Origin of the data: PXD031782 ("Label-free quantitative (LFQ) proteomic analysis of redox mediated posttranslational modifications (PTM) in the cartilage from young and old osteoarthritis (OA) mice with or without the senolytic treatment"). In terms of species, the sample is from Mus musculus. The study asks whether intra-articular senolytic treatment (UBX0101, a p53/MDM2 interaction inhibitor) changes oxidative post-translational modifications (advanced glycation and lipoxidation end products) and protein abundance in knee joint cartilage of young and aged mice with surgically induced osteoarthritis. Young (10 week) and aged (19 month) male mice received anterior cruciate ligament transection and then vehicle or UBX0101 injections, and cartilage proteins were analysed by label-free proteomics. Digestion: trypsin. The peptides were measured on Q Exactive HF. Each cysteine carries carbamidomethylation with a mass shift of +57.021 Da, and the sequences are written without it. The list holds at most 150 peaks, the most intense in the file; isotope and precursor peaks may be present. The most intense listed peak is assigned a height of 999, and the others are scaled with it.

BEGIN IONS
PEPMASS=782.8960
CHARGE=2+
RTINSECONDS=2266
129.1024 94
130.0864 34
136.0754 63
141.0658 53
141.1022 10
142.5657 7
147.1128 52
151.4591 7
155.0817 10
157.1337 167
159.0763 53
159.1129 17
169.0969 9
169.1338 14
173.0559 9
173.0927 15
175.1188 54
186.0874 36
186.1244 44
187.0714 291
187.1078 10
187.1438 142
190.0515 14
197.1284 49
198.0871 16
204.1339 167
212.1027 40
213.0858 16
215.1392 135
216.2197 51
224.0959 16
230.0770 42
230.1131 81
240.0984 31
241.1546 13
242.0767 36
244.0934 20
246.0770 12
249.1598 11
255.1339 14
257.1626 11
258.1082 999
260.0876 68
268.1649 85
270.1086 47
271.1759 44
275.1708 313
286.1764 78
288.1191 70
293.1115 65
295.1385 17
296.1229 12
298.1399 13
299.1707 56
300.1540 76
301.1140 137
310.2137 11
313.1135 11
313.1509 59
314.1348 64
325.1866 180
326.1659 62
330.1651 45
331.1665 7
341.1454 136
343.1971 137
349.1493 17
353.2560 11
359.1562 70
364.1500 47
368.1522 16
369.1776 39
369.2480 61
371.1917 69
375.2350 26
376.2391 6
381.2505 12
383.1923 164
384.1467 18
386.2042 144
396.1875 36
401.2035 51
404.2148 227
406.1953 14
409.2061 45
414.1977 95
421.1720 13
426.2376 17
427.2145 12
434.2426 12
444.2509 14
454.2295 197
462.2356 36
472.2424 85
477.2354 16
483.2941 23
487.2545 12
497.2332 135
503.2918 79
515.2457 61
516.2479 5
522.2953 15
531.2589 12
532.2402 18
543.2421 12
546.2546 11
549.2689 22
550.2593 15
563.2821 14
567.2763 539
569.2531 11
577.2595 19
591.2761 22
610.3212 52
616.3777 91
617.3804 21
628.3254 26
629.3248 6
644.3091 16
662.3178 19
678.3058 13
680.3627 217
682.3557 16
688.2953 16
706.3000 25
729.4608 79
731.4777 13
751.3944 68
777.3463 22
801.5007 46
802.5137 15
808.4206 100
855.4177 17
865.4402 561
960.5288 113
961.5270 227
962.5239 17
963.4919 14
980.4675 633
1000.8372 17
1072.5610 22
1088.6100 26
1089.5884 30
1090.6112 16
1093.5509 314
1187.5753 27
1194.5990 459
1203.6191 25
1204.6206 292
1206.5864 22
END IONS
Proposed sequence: ADAITLDGGAIYEAGK [0.99]
PTMs: none
Mass error: -0.4 ppm
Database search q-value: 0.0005
From protein: Melanotransferrin (Meltf, Q9R0R1)
Neutral mass: 1563.777 Da
Stretches of unproven order: A1-D2
What each peak is: y1 147.1128; y2 204.1339; y3 275.1708; y4 404.2148; y5 567.2763; y6 680.3627; y7 751.3944; y8 808.4206; y9 865.4402; y10 980.4675; y11 1093.5509; y12 1194.5990; b2 187.0714; b3 258.1082; b4 371.1917; b5 472.2424; y1-H2O 129.1024; y1-NH3 130.0864; y2-H2O 186.1244; y2-NH3 187.1078; y3-H2O 257.1626; y4-H2O 386.2042; y5-H2O 549.2689; b3-H2O 240.0984; b5-H2O 454.2295; a2 159.0763; a3 230.1131; a4 343.1971; int(GGA) 186.0874; int(IT-CO) 187.1438; int(IT-H2O) 197.1284; int(IT) 215.1392; int(DGG) 230.0770; int(AIT-H2O) 268.1649; int(AIT) 286.1764; int(YE) 293.1115; int(GGAI) 299.1707; int(DAI) 300.1540; int(DGGA) 301.1140; int(TLD) 330.1651; int(YEA) 364.1500; int(DAIT) 401.2035; int(IYE) 406.1953; int(YEAG) 421.1720; int(AIYE) 477.2354; immonium Y 136.0754; int(TLD) M+1 331.1665
Probably co-isolated: GDSVDQCALIQSIR, 2+, precursor 781.38. Ions: b2 173.0559; y1 175.1188; b3 260.0876; b4 359.1562; y3 375.2350; y4 503.2918; y5 616.3777; y6 729.4608; y8 960.5288; y10 1203.6191